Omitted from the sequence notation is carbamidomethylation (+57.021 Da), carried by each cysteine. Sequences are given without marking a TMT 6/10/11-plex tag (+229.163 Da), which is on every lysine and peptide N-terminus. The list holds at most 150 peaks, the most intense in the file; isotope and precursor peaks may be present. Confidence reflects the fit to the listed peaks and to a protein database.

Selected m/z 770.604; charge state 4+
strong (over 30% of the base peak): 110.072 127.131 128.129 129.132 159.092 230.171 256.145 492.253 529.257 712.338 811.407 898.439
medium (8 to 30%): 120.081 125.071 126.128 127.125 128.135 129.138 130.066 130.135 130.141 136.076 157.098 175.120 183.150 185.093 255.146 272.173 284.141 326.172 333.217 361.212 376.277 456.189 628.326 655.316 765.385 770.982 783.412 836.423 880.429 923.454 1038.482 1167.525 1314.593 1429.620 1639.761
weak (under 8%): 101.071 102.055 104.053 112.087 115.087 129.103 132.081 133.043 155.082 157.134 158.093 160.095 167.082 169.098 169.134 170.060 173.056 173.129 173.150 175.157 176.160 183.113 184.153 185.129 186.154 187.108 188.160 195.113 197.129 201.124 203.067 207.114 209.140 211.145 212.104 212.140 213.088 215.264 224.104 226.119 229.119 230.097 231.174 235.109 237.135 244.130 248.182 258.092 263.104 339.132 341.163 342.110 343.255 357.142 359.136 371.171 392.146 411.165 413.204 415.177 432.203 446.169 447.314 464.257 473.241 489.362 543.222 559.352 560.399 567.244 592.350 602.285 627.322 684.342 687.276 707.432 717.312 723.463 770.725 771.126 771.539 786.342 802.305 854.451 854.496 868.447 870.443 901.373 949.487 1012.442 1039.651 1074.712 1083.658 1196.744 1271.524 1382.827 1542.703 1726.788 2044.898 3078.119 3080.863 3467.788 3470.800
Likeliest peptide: MMYGVSPWGDSPIDFEDSAHVPCPR
Probability: 99%
PTMs: only the fixed ones
Elemental formula: C133[13C]4H200N33[15N]O41S3
Matched intensity: 85%
Cleavages seen: 21 of 24
Protein: Acetyl-CoA carboxylase 1 (ACACA, Q13085)
Protein's organism: Homo sapiens
Neutral mass: 3078.387 Da
Peak annotations:
ion	m/z
y4	529.257
b4	712.338
intact tag	230.171
reporter ion	129.132
b6	898.439
b5	811.407
b2	492.253
reporter ion	127.131
reporter ion	128.129
imm. H	110.072
imm. W	159.092
internal PW-28	256.145
reporter ion	126.128
b3	655.316
reporter ion	127.125
reporter ion	130.141
b1	361.212
reporter ion	130.135
reporter ion	129.138
y5	628.326
internal PID	326.172
b6-18	880.429
y8	923.454
imm. F	120.081
y6	765.385
a5	783.412
imm. Y	136.076
y12	1429.620
internal PW	284.141
y11	1314.593
reporter ion	128.135
internal PI-28	183.150
y9	1038.482
y10	1167.525
y2	272.173
internal GV	157.098
y14	1639.761
y2-17	255.146
internal SP	185.093
y1	175.120
y7	836.423
a1	333.217
internal PWGD	456.189
internal PC	258.092
internal GVS-18	226.119
internal PI	211.145
a6	870.443
internal PWG	341.163
internal DF-28	235.109
a3	627.322
a2	464.257
internal PWGDS	543.222
internal DSPI	413.204
y13	1542.703
intact tag iso1	231.174
internal SP-18	167.082
imm. E	102.055
internal GV-28	129.103
internal ID-28	201.124
internal DF	263.104
y3	432.203
internal VS-18	169.098
internal HV	237.135
internal HV-28	209.140
internal DFE	392.146
internal WGD	359.136
internal SPW	371.171
imm. W iso1	160.095
internal VS	187.108
internal GDSP	357.142
internal PIDFED	717.312
internal ID	229.119
y3-17	415.177
imm. C(cam)	133.043
imm. M	104.053
internal WGDS	446.169
y15	1726.788
internal PIDF	473.241
internal PI-28 iso1	184.153
internal VP	197.129
internal VP-28	169.134
internal GVS	244.130
internal DS	203.067
internal PC-28	230.097
internal PIDFE	602.285
y1-17	158.093
internal GD	173.056
internal DSAH	411.165
imm. R-17	112.087
a4	684.342

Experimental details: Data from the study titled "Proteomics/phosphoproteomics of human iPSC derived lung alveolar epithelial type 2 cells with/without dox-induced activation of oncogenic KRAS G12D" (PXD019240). The material is from Homo sapiens. Cleavage enzyme: trypsin. Measured on Q Exactive HF-X. Fragments with a clear isotope pattern were recalculated as singly charged ions.